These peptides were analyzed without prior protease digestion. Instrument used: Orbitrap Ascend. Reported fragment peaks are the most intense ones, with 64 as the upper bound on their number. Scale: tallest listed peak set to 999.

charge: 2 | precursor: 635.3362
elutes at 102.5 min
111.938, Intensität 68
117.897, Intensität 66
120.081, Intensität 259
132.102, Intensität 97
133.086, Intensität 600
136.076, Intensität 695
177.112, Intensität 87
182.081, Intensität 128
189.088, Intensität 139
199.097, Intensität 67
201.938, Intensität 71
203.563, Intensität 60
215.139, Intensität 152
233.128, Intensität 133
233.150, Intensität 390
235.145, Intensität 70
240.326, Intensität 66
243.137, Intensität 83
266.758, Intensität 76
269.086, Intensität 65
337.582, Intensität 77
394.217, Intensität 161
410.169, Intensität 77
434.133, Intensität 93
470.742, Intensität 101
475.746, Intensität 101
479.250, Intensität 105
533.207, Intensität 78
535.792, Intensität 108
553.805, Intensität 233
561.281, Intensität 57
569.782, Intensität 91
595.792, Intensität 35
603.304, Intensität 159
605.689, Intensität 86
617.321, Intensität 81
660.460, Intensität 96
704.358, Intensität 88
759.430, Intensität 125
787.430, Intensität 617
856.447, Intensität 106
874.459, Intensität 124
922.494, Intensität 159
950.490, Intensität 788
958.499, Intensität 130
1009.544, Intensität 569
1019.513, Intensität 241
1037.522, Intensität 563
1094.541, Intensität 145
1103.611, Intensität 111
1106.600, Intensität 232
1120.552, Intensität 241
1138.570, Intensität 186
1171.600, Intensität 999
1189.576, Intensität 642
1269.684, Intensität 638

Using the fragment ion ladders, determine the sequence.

At charge 2+, a precursor m/z of 635.3362 gives a neutral mass of 1268.658 Da.

y-ion ladder, read starting at the C-terminus, from H2O plus a proton (19.018):
y1 132.102: +113.084 = L/I
y2 233.150: +101.048 = T
y ion 1009.544: +776.394 = a gap, not read here
y ion 1106.600: +97.056 = P
MH+ minus the last y ion: 163.07 = Y

b ions in order from the N-terminus, measured from a proton (1.007):
b ion 603.304: +602.297 = a gap, not read here
b ion 787.430: +184.126 = maybe A + L/I; order not shown
b ion 950.490: +163.060 = Y
b ion 1037.522: +87.032 = S
b ion 1138.570: +101.048 = T
Final b -> MH+ less water: 113.08 = L/I

b 603.304 plus y 1009.544 differs from the neutral mass plus two protons by 342.18 = maybe R + W; order not shown

Partial sequence: YP{342.18}{184.126}YSTL. Read L as L or I.

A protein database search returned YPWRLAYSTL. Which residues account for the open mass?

342.18 = WR (calculated 342.180)
184.126 = LA (calculated 184.121)
Its calculated mass is 1268.655 Da, and the precursor gives 1268.658.

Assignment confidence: confident, 99%
Fragment ions: 132.10: y1, 136.08: Y immonium, 189.09: internal-ST, 215.14: y2-H2O, 233.13: a2, 233.15: y2, 394.22: b6²⁺, 475.75: b7²⁺, 553.81: y9²⁺, 561.28: b9-NH3²⁺, 603.30: b4, 759.43: a6, 787.43: b6, 922.49: a7, 950.49: b7, 1009.54: y8, 1019.51: b8-H2O, 1037.52: b8, 1106.60: y9, 1120.55: b9-H2O, 1138.57: b9